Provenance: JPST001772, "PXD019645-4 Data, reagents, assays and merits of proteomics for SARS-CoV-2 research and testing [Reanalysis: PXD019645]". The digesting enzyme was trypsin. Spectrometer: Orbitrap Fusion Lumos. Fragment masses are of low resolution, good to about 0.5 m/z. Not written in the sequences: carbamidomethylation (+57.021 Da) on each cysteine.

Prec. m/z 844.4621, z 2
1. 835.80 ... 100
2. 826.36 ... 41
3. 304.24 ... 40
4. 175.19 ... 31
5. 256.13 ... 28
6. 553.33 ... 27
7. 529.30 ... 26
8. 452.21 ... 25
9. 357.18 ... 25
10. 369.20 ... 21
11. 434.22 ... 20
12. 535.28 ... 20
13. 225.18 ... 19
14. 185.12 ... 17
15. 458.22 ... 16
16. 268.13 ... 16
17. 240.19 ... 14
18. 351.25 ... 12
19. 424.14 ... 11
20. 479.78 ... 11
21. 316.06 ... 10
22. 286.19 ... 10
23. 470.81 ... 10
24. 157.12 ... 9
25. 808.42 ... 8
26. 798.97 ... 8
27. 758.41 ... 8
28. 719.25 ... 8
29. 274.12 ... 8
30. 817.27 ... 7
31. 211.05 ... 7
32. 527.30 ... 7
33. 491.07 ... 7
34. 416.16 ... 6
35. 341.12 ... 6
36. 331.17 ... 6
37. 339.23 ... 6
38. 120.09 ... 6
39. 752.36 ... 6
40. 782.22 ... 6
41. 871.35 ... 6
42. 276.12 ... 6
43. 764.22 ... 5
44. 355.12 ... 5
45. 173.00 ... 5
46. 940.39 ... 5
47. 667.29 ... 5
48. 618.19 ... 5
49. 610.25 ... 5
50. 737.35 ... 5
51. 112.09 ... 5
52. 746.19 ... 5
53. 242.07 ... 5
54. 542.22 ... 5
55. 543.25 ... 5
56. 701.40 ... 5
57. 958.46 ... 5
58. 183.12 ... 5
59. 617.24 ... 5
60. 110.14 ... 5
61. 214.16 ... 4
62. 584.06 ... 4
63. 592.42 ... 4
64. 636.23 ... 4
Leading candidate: RIICSAGLSLLAEER (confidence 99%)
Modifications: only the fixed ones
Theoretical neutral mass: 1686.9087 Da
Precursor error: +0.6 ppm
Share of listed intensity explained: 31%
Bond coverage: 7 of 14
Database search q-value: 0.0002
Measured neutral mass: 1686.910 Da
Order not shown by the fragments: R1-A6, L11-E13
Fragment assignments:
m/z 157.12: y1-H2O
m/z 175.19: y1
m/z 242.07: a2
m/z 286.19: y2-H2O
m/z 304.24: y2
m/z 416.16: y3-NH3
m/z 479.78: b9 2+
m/z 617.24: y5
m/z 701.40: b6
m/z 758.41: b7
m/z 835.80: precursor-H2O 2+
m/z 871.35: b8
m/z 940.39: b9-H2O
m/z 958.46: b9